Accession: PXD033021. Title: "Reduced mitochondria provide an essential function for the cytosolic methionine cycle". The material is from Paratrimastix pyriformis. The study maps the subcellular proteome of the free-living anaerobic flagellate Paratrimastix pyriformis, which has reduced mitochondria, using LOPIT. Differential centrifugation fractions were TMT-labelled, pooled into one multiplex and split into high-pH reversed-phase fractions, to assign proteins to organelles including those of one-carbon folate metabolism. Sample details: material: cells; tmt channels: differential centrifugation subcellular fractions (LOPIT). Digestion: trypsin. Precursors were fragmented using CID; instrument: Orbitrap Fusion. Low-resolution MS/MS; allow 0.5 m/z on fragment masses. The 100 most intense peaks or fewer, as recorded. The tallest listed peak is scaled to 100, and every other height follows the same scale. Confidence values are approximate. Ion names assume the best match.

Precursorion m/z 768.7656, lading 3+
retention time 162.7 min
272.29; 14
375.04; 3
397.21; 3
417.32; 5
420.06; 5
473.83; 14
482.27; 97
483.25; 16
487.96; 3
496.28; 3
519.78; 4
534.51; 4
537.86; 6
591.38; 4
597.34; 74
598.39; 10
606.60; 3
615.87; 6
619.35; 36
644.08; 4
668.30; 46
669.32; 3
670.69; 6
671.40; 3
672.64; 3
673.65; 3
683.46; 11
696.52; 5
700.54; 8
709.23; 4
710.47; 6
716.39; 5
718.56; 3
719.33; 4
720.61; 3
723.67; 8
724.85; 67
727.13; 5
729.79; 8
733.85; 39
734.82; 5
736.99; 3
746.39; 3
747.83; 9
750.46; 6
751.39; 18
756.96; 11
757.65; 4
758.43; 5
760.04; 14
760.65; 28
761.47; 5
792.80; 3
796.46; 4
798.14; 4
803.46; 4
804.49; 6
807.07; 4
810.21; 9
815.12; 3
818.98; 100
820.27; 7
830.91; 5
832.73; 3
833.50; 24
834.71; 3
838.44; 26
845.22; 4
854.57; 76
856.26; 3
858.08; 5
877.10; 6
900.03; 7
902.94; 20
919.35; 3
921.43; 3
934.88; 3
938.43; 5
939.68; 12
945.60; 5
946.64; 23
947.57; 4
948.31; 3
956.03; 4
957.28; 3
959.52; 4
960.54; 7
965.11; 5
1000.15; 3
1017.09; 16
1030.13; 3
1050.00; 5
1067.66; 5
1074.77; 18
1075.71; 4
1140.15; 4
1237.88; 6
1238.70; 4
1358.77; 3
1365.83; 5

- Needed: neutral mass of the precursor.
  Taking the proton mass 1.00728 off the m/z and then multiplying by 3 gives 2303.275 Da.

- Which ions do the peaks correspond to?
  y2 at 272.29; y4 at 482.27; y5 at 597.34; y6 at 668.30; y8 at 838.44; y9 at 939.68; y10 at 1067.66; y11^2 at 615.87; y12 at 1358.77; b3 at 619.35; b5 at 833.50; b6 at 946.64; b6^2 at 473.83; b7 at 1074.77; b9 at 1365.83; b9^2 at 683.46; b10^2 at 733.85; b12^2 at 818.98; b13^2 at 854.57; b16^2 at 1017.09; b10-18^2 at 724.85; b11-18^2 at 760.65; b12-18^2 at 810.21; b14-18^2 at 902.94; a3 at 591.38; y4 isotope at 483.25; y5 isotope at 598.39; y6 isotope at 669.32; b6 isotope at 947.57; b7 isotope at 1075.71

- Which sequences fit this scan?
  (tmt)-FIETLIQYQTAVADPLPR - confident, 99%

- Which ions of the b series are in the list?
  b3, b5, b6, b7, b9, b10, b12, b13 and b16.

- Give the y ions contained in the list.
  y2, y4, y5, y6, y8, y9, y10, y11 and y12.

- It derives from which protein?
  Heterotrimeric G-protein (PAPYR_466, A0ABQ8UWC7), residues 715 to 732.

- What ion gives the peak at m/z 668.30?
  The ion observed at m/z 668.30 is y6. It represents the last 6 residues (ADPLPR), charge 1+.